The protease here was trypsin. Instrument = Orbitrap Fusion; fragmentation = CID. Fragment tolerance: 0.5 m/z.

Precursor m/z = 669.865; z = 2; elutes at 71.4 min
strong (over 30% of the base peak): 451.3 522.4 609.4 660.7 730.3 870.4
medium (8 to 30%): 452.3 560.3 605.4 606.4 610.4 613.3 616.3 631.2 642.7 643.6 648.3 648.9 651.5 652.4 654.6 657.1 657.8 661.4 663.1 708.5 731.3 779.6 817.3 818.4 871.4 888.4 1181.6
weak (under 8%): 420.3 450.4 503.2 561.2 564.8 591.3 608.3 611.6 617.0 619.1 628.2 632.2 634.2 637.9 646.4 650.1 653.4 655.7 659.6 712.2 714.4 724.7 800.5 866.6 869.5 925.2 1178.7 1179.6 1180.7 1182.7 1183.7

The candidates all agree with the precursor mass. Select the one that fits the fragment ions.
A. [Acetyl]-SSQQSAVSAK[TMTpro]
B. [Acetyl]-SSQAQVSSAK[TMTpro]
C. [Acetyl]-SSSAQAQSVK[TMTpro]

A, sequence [Acetyl]-SSQQSAVSAK[TMTpro]. Compare the matched b and y ions: 12 for A, 8 for B and 5 for C.

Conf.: 99%
Explained peaks: y1 451.3, y2 522.4, y3 609.4, y4 708.5, y5 779.6, y6 866.6, y9++ 605.4, b5 560.3, b6 631.2, b7 730.3, b8 817.3, b9 888.4, y3-H2O 591.3, b6-H2O 613.3, b9-H2O 870.4, precursor-H2O++ 660.7, y1 13C 452.3, b5 13C 561.2, y3 13C 610.4, b6 13C 632.2, b7 13C 731.3, b8 13C 818.4